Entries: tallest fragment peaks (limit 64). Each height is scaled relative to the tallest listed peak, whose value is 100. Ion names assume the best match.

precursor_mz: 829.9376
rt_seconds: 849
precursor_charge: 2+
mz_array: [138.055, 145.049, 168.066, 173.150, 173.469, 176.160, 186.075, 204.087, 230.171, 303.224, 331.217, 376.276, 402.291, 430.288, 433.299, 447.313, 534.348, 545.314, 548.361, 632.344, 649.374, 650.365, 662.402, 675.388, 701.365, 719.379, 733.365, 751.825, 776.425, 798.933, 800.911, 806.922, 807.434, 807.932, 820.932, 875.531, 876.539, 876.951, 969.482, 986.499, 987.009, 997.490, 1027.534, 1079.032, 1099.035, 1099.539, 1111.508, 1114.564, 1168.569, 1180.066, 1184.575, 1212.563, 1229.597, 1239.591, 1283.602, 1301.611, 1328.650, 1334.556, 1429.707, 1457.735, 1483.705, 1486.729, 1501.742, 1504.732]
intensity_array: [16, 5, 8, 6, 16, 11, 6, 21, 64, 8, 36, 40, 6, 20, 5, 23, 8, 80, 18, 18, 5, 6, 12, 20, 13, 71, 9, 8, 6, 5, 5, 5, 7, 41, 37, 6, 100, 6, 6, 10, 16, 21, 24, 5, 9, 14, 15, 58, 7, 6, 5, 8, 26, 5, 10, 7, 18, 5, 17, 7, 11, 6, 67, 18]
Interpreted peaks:
376.276	y1
447.313	y2
548.361	y3
662.402	y4
876.539	y6
1027.534	y7
1114.564	y8
1229.597	y9
1328.650	y10
331.217	b1
430.288	b2
545.314	b3
632.344	b4
1111.508	b8
1212.563	b9
1283.602	b10
303.224	a1
402.291	a2
1184.575	a9
820.932	precursor-H2O^2
230.171	cleaved tag
Candidate: (tmt)-TVDSC(triox)TLNTAK(tmt) (confidence 90%)
Modified residues: a TMT 6/10/11-plex tag on the N-terminus, trioxidation on C5 and a TMT 6/10/11-plex tag on K11
Molecular formula: C62[13C]8H121N15[15N]2O26S
Error: +0.5 ppm
Matched intensity: 53%
Cleavages seen: 9 of 10
Measured neutral mass: 1657.861 Da
Order taken from the database: T6-L7

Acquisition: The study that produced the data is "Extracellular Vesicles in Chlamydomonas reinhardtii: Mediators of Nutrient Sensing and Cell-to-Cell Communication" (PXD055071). Sampled organism(s): Chlamydomonas reinhardtii. Proteolysis was carried out with trypsin. Tandem mass spectra were obtained on Orbitrap Fusion by means of HCD fragmentation.